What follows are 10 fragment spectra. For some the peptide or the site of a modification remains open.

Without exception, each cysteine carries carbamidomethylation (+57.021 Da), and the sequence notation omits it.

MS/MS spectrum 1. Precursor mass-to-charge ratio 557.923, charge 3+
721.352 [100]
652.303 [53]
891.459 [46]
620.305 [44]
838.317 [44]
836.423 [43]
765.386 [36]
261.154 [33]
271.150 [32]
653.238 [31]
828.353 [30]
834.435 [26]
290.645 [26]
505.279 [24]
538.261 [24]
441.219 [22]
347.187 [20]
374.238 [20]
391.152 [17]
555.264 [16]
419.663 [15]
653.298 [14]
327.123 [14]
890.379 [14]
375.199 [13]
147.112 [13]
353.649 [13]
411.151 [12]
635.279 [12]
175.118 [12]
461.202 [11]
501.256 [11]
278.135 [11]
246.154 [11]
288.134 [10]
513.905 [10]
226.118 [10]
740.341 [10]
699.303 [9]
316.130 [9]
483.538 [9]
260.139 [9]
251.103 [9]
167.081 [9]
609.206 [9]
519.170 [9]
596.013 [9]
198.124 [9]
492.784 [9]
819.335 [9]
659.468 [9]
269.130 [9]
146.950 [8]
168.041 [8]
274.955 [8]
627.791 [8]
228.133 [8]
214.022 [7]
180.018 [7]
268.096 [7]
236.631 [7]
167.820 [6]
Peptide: RNS[+79.9663]TNQGLTDMINK, 80% or RNST[+79.9663]NQGLTDMINK, 20%
The peaks do not settle the modification site.
Interpreted peaks, taking the likeliest candidate:
* 147.112 = y1
* 228.133 = internal-IN
* 261.154 = y2
* 271.150 = b2
* 278.135 = b5-H3PO4 2+
* 327.123 = b5 2+
* 374.238 = y3
* 391.152 = b6 2+
* 411.151 = b7-NH3 2+
* 419.663 = b7 2+
* 441.219 = b4-H3PO4
* 461.202 = internal-LTDM
* 501.256 = y9-H2O 2+
* 505.279 = y4
* 555.264 = b5-H3PO4
* 620.305 = y5
* 653.238 = b5
* 721.352 = y6
* 740.341 = b7-H3PO4
* 834.435 = y7
* 838.317 = b7
* 891.459 = y8

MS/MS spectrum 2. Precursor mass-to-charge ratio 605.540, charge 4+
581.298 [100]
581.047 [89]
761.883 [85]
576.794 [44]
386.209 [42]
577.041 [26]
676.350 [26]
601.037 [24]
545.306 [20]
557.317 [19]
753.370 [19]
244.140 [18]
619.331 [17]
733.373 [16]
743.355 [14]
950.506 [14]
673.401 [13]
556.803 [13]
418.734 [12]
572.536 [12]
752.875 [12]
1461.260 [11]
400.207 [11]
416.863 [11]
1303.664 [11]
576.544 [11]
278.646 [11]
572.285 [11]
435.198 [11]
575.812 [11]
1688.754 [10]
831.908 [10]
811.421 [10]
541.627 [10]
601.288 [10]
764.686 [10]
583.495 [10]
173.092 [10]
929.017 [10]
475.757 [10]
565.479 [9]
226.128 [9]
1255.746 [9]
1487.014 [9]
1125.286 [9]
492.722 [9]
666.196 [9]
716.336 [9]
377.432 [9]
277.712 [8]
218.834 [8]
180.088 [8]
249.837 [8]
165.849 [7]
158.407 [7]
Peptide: RSS[+79.9663]KDSGVGNNSSLNYKEQLR, 65% or RS[+79.9663]SKDSGVGNNSSLNYKEQLR, 20% or RSSKDS[+79.9663]GVGNNSSLNYKEQLR, 15%
The peaks do not settle the modification site.
Interpreted peaks, taking the likeliest candidate:
* 226.128 = b2-H2O
* 244.140 = b2
* 278.646 = b5-H3PO4 2+
* 386.209 = internal-KEQ
* 400.207 = b8-H3PO4 2+
* 418.734 = y6 2+
* 475.757 = y7 2+
* 545.306 = y4
* 575.812 = y9 2+
* 581.047 = prec-H3PO4 4+
* 581.298 = prec-H3PO4 4+ isotope
* 601.037 = prec-H2O 4+
* 601.288 = prec-NH3 4+
* 619.331 = y10 2+
* 673.401 = y5
* 676.350 = y11 2+
* 733.373 = y12 2+
* 743.355 = b15-H3PO4 2+
* 752.875 = y13-H2O 2+
* 753.370 = y13-NH3 2+
* 761.883 = y13 2+
* 811.421 = y14 2+
* 950.506 = y7

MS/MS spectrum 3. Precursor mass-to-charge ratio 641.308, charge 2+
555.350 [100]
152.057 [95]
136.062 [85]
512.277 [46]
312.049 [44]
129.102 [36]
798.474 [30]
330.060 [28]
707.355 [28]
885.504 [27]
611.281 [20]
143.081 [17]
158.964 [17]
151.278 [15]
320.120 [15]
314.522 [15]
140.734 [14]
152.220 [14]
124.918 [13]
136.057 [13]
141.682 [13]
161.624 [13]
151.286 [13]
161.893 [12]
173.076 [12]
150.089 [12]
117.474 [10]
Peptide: no reliable match

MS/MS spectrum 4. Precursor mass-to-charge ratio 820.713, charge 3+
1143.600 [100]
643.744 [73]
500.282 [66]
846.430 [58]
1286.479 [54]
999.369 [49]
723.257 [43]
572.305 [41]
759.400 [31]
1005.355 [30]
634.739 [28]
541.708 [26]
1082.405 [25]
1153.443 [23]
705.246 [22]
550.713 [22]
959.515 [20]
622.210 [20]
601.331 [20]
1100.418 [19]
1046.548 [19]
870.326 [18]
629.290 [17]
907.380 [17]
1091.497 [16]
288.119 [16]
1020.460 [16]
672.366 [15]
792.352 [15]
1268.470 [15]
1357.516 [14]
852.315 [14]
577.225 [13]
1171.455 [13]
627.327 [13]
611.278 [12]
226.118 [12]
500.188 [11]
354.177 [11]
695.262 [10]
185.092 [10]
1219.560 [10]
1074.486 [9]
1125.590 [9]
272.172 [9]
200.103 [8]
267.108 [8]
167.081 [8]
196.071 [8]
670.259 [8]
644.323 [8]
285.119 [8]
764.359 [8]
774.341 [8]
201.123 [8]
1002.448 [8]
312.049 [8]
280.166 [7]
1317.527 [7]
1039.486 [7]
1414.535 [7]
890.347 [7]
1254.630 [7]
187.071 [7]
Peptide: S[+79.9663]GSTNSLYDLAQPSLSSATPQQK, 35% or SGSTNS[+79.9663]LYDLAQPSLSSATPQQK, 35% or SGS[+79.9663]TNSLYDLAQPSLSSATPQQK, 20% or SGST[+79.9663]NSLYDLAQPSLSSATPQQK, 10%
The peaks do not settle the modification site.
Interpreted peaks, taking the likeliest candidate:
* 167.081 = internal-PS-H2O
* 185.092 = internal-PS
* 200.103 = internal-AQ
* 201.123 = internal-SL
* 226.118 = internal-QP
* 354.177 = internal-PQQ
* 500.282 = y4
* 572.305 = y11 2+
* 601.331 = y5
* 627.327 = y12-H2O 2+
* 629.290 = b7-H3PO4
* 672.366 = y6
* 759.400 = y7
* 792.352 = b8-H3PO4
* 846.430 = y8
* 907.380 = b9-H3PO4
* 959.515 = y9
* 1005.355 = b9
* 1020.460 = b10-H3PO4
* 1046.548 = y10
* 1091.497 = b11-H3PO4
* 1125.590 = y11-H2O
* 1143.600 = y11
* 1171.455 = b11-H2O
* 1219.560 = b12-H3PO4
* 1254.630 = y12-NH3
* 1317.527 = b12

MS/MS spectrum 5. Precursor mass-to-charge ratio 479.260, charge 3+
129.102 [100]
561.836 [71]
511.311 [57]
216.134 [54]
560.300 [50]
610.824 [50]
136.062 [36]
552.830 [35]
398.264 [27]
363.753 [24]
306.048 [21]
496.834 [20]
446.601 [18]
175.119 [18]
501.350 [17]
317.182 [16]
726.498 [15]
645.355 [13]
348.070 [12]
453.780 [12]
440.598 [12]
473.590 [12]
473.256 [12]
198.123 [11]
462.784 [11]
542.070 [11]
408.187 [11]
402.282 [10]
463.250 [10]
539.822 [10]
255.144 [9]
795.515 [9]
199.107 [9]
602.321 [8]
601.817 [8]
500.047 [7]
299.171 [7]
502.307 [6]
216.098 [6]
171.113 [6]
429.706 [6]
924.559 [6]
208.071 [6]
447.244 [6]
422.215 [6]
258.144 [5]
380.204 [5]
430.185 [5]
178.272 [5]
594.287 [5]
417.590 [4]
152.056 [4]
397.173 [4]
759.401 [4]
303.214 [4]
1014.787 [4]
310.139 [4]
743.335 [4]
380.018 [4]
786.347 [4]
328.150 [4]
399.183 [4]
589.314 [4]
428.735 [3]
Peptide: SKTPES[+79.9663]PKVVKR, 99%
Interpreted peaks:
* 175.119 = y1
* 198.123 = b2-H2O
* 199.107 = b2-NH3
* 216.134 = b2
* 299.171 = b3-H2O
* 303.214 = y2
* 310.139 = internal-TPE-H2O
* 317.182 = b3
* 328.150 = internal-TPE
* 363.753 = y6 2+
* 398.264 = y7-H3PO4 2+
* 402.282 = y3
* 446.601 = prec-H3PO4 3+
* 462.784 = y8-H3PO4 2+
* 473.256 = prec-H2O 3+
* 473.590 = prec-H2O 3+ isotope
* 501.350 = y4
* 511.311 = y9-H3PO4 2+
* 560.300 = y9 2+
* 561.836 = y10-H3PO4 2+
* 601.817 = y10-H2O 2+
* 602.321 = y10-H2O 2+ isotope
* 610.824 = y10 2+
* 726.498 = y6
* 795.515 = y7-H3PO4
* 924.559 = y8-H3PO4

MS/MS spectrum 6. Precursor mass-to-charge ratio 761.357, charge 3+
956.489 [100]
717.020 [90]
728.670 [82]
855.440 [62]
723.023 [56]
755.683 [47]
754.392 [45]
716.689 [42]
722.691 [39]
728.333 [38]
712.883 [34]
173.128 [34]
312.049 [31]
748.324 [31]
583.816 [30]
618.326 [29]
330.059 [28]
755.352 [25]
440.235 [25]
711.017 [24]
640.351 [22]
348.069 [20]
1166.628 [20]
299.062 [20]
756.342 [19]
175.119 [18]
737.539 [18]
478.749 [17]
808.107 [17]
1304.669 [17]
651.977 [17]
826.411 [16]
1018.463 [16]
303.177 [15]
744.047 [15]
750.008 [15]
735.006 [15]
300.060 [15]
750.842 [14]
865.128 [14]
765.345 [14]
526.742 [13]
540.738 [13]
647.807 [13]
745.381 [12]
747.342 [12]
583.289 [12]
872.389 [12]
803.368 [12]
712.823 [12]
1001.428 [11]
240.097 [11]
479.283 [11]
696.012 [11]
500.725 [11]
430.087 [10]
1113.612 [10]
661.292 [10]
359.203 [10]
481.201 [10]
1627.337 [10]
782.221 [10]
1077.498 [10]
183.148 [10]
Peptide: QGSNKYSPSS[+79.9663]PLTTNSIHQR, 95%
Interpreted peaks:
* 175.119 = y1
* 303.177 = y2
* 440.235 = y3
* 478.749 = y8 2+
* 583.816 = y10 2+
* 618.326 = y11-H3PO4 2+
* 640.351 = y5
* 661.292 = b6-NH3
* 747.342 = b7-H2O
* 748.324 = b7-NH3
* 750.842 = y13-NH3 2+
* 754.392 = y6
* 755.352 = prec-H2O 3+
* 755.683 = prec-NH3 3+
* 765.345 = b7
* 855.440 = y7
* 956.489 = y8
* 1018.463 = b10-H3PO4
* 1077.498 = y19 2+
* 1166.628 = y10

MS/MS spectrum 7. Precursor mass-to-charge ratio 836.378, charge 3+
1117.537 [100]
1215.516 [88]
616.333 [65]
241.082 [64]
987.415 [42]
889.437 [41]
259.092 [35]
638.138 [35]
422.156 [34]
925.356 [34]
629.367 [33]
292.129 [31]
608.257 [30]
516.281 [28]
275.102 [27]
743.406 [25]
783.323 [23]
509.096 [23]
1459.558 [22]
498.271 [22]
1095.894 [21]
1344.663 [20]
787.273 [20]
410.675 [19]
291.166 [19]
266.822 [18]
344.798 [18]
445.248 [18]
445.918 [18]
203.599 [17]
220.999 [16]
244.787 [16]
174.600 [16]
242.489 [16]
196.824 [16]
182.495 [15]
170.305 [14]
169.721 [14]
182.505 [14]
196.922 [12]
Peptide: no reliable match

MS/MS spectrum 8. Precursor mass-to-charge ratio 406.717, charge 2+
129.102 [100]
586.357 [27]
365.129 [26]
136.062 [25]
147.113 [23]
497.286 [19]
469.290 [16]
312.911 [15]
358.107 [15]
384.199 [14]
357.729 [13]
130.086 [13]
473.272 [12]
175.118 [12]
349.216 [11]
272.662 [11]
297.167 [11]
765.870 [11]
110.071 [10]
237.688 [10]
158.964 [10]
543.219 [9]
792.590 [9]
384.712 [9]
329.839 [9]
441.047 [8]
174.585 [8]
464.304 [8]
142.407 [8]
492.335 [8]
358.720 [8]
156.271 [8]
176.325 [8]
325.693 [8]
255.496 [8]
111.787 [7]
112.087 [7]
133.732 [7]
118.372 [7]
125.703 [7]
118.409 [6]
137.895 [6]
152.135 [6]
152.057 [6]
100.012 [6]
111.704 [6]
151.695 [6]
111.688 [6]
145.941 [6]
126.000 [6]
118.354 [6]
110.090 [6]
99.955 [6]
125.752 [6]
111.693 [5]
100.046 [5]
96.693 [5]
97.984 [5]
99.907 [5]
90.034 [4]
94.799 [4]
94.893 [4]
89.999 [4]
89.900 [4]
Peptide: unknown

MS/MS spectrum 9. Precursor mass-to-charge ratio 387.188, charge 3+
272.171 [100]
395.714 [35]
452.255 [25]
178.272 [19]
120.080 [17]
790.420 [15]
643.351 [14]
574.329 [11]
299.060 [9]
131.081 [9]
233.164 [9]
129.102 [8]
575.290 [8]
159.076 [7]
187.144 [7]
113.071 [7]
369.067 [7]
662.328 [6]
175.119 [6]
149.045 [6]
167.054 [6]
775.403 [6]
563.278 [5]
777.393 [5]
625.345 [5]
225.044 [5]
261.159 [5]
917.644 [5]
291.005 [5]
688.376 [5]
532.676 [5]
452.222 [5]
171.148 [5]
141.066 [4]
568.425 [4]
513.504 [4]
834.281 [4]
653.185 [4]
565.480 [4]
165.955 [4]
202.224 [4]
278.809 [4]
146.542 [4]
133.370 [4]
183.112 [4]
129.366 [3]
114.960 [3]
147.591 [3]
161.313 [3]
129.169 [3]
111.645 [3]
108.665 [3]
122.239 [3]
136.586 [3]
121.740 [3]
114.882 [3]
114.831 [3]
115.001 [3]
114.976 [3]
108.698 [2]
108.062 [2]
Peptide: no peptide assigned

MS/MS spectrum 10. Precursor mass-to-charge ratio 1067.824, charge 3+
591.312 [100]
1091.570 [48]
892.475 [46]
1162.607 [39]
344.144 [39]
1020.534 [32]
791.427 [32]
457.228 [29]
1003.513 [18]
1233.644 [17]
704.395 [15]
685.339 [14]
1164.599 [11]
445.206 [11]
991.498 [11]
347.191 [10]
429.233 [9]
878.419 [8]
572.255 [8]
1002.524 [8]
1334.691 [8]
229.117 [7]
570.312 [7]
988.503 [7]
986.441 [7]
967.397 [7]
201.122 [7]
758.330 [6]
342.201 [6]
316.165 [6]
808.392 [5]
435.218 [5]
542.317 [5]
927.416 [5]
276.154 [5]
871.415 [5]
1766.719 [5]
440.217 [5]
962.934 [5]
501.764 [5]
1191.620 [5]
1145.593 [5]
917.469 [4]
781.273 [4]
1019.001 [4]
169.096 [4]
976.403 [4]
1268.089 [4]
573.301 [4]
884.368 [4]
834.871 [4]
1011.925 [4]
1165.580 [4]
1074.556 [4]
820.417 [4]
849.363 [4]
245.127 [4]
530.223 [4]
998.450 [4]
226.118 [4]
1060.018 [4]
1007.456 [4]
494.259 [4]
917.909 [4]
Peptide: IDDLLDWDGPKS[+79.9663]DTDTTAAAQTSLPFAEK, 70% or IDDLLDWDGPKSDT[+79.9663]DTTAAAQTSLPFAEK, 25%
The peaks do not settle the modification site.
Interpreted peaks, taking the likeliest candidate:
* 201.122 = a2
* 229.117 = b2
* 245.127 = internal-PF
* 276.154 = y2
* 316.165 = internal-PFA
* 342.201 = internal-DLL
* 344.144 = b3
* 347.191 = y3
* 429.233 = a4
* 445.206 = internal-PFAE
* 457.228 = b4
* 494.259 = y4
* 501.764 = y9-H2O 2+
* 530.223 = internal-LDWD
* 542.317 = a5
* 570.312 = b5
* 573.301 = y5-H2O
* 591.312 = y5
* 685.339 = b6
* 704.395 = y6
* 791.427 = y7
* 834.871 = b15-H3PO4 2+
* 871.415 = b7
* 892.475 = y8
* 986.441 = b8
* 1002.524 = y9-H2O
* 1003.513 = y9-NH3
* 1020.534 = y9
* 1091.570 = y10
* 1162.607 = y11
* 1233.644 = y12
* 1334.691 = y13
* 1766.719 = b15

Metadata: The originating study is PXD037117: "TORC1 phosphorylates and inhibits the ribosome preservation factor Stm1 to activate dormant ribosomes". The study's record names Saccharomyces cerevisiae and Homo sapiens. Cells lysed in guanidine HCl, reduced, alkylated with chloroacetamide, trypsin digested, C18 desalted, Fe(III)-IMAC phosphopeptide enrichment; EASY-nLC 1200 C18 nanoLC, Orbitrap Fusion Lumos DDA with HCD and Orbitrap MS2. Data were collected on Orbitrap Fusion Lumos.